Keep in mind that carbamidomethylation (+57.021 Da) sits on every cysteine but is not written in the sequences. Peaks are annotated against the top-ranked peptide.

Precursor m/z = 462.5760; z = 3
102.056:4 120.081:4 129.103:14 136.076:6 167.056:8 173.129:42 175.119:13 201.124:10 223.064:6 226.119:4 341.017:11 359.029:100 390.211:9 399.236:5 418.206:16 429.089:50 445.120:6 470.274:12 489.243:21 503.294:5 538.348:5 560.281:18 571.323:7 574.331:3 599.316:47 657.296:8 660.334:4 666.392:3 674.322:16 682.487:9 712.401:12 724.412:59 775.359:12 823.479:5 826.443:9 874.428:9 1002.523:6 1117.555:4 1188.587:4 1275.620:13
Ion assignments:
- y1 +R, 175.12
- y3 +NE, 418.21
- y4 +A, 489.24
- y5 +A, 560.28
- y6 +N, 674.32
- b3 +RLE, 399.24
- b4 +A, 470.27
- b5 +E, 599.32
- b6 +L, 712.40
- b7 +N, 826.44
- y6-NH3, 657.30
- a5, 571.32
- Imm-E, 102.06
Ranking: {"RLEAELNAANER": "confident"}
Modified residues: none | Formula: C56H96N20O21 | Calculated monoisotopic mass: 1384.7059 Da | Mass error: +0.2 ppm | Cleavages seen: 8 of 11 | Organism: Enterobacter cloacae | Precursor neutral mass: 1384.706 Da | Order not fixed by the main ion series: R1-E3, N10-E11

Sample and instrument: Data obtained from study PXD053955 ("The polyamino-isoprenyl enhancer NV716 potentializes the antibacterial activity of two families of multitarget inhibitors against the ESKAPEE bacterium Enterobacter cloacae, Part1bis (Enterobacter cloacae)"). The sample analysed here came from Enterobacter cloacae. Proteolytic enzyme: trypsin. Run on Q Exactive Plus. Processing: isotope clusters collapsed and converted to charge 1; other peaks left as measured.